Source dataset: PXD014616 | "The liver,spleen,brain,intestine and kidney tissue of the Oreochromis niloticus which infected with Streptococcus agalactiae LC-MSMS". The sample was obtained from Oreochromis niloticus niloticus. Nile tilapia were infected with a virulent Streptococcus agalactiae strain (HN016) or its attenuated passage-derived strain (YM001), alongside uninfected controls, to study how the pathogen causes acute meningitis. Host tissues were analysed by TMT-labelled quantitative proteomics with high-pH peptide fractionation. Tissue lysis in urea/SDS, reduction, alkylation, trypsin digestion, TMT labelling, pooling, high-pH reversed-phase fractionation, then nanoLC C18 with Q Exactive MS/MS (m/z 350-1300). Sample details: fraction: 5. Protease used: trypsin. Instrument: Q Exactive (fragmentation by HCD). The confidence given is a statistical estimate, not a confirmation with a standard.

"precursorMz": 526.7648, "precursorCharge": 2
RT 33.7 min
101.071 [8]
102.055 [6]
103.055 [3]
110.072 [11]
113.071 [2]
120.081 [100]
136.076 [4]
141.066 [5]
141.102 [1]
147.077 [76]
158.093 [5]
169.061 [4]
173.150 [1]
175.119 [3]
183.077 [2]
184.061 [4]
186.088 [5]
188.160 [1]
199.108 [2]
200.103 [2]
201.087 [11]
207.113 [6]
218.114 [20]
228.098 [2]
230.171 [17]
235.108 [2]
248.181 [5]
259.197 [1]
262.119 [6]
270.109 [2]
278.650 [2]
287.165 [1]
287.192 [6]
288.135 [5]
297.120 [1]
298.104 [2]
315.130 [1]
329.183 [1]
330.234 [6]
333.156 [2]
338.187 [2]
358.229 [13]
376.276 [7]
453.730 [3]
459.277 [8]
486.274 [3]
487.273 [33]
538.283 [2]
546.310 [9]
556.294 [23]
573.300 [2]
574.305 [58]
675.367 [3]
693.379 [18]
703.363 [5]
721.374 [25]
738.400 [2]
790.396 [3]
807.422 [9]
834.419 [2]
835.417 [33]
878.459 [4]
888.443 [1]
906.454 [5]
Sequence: [TMT6plex]-GAESFNAQ - secure, 99%
Modifications: a TMT 6/10/11-plex tag on the N-terminus | Molecular formula: C42[13C]4H70N11[15N]O16 | Matched intensity: 85% | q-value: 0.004 | Peptide ends: one end was not made by the enzyme
Explained peaks: 147.08 (y1), 218.11 (y2), 287.19 (b1), 358.23 (b2), 487.27 (b3), 574.31 (b4), 721.37 (b5), 835.42 (b6), 906.45 (b7), 200.10 (y2-H2O), 201.09 (y2-NH3), 315.13 (y3-NH3), 556.29 (b4-H2O), 703.36 (b5-H2O), 888.44 (b7-H2O), 259.20 (a1), 330.23 (a2), 459.28 (a3), 546.31 (a4), 693.38 (a5), 807.42 (a6), 878.46 (a7), 158.09 (internal NA-CO), 186.09 (internal NA), 207.11 (internal SF-CO), 235.11 (internal SF), 262.12 (internal FN), 333.16 (internal FNA), 101.07 (immonium Q), 102.06 (immonium E), 120.08 (immonium F), 230.17 (intact tag)